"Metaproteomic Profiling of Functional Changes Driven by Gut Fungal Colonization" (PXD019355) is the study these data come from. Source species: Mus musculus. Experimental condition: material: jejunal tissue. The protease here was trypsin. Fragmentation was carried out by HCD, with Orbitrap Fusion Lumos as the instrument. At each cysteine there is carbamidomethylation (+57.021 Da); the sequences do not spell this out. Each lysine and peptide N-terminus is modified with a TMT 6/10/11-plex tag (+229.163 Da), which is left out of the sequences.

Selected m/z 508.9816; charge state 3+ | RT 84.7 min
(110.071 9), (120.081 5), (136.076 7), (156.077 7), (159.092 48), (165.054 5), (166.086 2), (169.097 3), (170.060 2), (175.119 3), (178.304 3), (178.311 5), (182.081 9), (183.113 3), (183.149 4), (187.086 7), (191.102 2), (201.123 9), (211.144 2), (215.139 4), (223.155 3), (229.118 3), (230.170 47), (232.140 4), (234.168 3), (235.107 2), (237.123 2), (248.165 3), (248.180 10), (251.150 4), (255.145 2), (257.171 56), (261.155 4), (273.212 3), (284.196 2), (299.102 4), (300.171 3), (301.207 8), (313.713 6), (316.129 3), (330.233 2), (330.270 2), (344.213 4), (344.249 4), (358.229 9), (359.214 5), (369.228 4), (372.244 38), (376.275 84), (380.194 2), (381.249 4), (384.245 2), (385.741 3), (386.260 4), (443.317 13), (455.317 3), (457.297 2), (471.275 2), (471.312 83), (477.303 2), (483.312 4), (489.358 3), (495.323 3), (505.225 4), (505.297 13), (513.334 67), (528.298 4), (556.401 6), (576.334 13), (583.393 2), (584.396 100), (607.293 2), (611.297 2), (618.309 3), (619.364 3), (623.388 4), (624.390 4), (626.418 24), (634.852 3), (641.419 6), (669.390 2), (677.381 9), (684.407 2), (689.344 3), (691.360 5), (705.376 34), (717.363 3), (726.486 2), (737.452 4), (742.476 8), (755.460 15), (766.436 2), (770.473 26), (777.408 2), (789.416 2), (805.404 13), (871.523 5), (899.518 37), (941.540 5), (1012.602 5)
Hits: {"AAVLWELHK": "99%"}
PTMs: only the fixed ones; Chemical formula: C67[13C]8H119N15[15N]2O16; Monoisotopic mass: 1523.9230 Da; Matched intensity: 70%; Bonds covered: 8 of 8; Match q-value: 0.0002; Source protein: Alcohol dehydrogenase 1 (Adh1, P00329); Observed mass: 1523.923 Da; Residues whose order the peaks leave open: none
Fragment ions:
110.07 → imm(H)
159.09 → imm(W)
223.16 → internal LH-CO
230.17 → whole tag
251.15 → internal LH
257.17 → y2 2+
273.21 → a1
284.20 → internal AVL
300.17 → internal LW
301.21 → b1
313.71 → y3 2+
316.13 → internal WE
344.25 → a2
369.23 → y4-H2O 2+
372.24 → b2
376.28 → y1
380.19 → internal ELH
443.32 → a3
471.28 → y5 2+
471.31 → b3
495.32 → y2-H2O
513.33 → y2
556.40 → a4
584.40 → b4
626.42 → y3
737.45 → y4-H2O
742.48 → a5
755.46 → y4
770.47 → b5
871.52 → a6
899.52 → b6
941.54 → y5
1012.60 → b7